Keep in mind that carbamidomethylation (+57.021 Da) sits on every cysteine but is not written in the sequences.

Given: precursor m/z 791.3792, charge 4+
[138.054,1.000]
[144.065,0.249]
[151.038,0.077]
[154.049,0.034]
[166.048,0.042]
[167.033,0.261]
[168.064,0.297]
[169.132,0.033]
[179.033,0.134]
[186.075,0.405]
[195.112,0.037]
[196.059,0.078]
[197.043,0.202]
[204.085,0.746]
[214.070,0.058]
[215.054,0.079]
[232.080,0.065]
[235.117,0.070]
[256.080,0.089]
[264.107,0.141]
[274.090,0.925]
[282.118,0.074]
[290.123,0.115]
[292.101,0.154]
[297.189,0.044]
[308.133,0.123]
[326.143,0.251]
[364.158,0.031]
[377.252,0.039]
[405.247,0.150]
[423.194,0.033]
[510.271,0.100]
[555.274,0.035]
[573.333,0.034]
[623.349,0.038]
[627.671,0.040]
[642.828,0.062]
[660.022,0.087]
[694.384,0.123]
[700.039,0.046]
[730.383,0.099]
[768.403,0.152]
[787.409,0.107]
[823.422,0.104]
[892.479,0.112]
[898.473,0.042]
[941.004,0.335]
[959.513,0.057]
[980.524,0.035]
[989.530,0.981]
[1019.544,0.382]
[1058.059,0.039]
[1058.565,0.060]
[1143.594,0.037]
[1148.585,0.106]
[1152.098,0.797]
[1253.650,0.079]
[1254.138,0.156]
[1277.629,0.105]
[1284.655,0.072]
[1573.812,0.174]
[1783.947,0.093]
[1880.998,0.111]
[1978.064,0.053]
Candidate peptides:
- STHPPPLPAKEEPVEALTFSR plus O-linked sugar of composition HexNAc2Hex1NeuAc1 (+859.307 Da), site not determined, fairly high
Measured neutral mass: 3161.488 Da
Peak annotations:
| m/z | ion |
|---|---|
| 138.054 | ox HexNAc fragment |
| 144.065 | ox HexNAc fragment |
| 168.064 | ox HexNAc-2H2O |
| 186.075 | ox HexNAc-H2O |
| 195.112 | int(PP) |
| 204.085 | ox HexNAc |
| 235.117 | int(HP) |
| 274.090 | ox NeuAc-H2O |
| 292.101 | ox NeuAc |
| 297.189 | int(PAK) |
| 308.133 | b3-H2O |
| 326.143 | b3 |
| 405.247 | int(PPPL) |
| 423.194 | b4 |
| 555.274 | int(PAKEE) |
| 573.333 | int(PPPLPA) |
| 623.349 | y5 |
| 627.671 | y17+++ |
| 642.828 | b12++ |
| 660.022 | y18+++ |
| 694.384 | y6 |
| 730.383 | b7 |
| 768.403 | Y0+++ |
| 787.409 | y14++ |
| 823.422 | y7 |
| 892.479 | y16++ |
| 898.473 | b9 |
| 941.004 | y17++ |
| 980.524 | y18-H2O++ |
| 989.530 | y18++ |
| 1019.544 | y9 |
| 1058.059 | y19++ |
| 1058.565 | y19++ M+1 |
| 1148.585 | y10 |
| 1152.098 | Y0++ |
| 1277.629 | y11 |
| 1284.655 | b12 |
| 1573.812 | y14 |
| 1783.947 | y16 |
| 1880.998 | y17 |
| 1978.064 | y18 |

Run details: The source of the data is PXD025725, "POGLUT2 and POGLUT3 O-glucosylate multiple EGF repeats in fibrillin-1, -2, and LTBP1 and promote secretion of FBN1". The origin of the sample is Homo sapiens. Recorded for this sample: strain: HEK293T; material: recombinant protein purified from conditioned medium; genotype: wild type; protein: LTBP1. The proteins had been digested by trypsin. Measured on Q Exactive (HCD).